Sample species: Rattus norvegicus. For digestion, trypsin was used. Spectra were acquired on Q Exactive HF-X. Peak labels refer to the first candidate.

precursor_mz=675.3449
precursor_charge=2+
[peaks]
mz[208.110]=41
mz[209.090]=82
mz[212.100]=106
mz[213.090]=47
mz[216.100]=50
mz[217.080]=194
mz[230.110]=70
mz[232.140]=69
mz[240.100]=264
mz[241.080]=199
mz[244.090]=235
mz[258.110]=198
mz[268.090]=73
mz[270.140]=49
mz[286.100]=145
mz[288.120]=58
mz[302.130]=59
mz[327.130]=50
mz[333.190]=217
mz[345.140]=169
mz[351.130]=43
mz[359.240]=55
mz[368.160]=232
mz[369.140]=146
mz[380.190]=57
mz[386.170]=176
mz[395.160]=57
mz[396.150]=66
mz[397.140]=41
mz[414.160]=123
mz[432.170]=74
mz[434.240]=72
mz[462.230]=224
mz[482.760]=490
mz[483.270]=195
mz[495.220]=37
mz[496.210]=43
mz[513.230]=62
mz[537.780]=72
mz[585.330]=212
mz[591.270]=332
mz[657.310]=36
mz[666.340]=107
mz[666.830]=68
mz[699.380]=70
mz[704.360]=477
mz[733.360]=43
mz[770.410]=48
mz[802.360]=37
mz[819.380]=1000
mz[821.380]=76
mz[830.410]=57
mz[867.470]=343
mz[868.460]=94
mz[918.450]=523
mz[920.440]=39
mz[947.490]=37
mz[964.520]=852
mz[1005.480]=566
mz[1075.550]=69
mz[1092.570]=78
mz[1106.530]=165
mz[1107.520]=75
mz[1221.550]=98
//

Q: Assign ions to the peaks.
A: {"359.240": "y3", "585.330": "y5", "699.380": "y6", "770.410": "y7", "867.470": "y8", "434.240": "y8^2", "964.520": "y9", "482.760": "y9^2", "1092.570": "y10", "258.110": "b2", "386.170": "b3", "947.490": "y9-NH3", "1075.550": "y10-NH3", "537.780": "y10-H2O^2", "240.100": "b2-H2O", "241.080": "b2-NH3", "368.160": "b3-H2O", "369.140": "b3-NH3", "230.110": "a2", "666.340": "precursor-H2O^2", "666.830": "precursor-NH3^2", "380.190": "PPAN internal"}

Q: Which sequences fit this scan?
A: QEQPPANPEALR, probability 0.99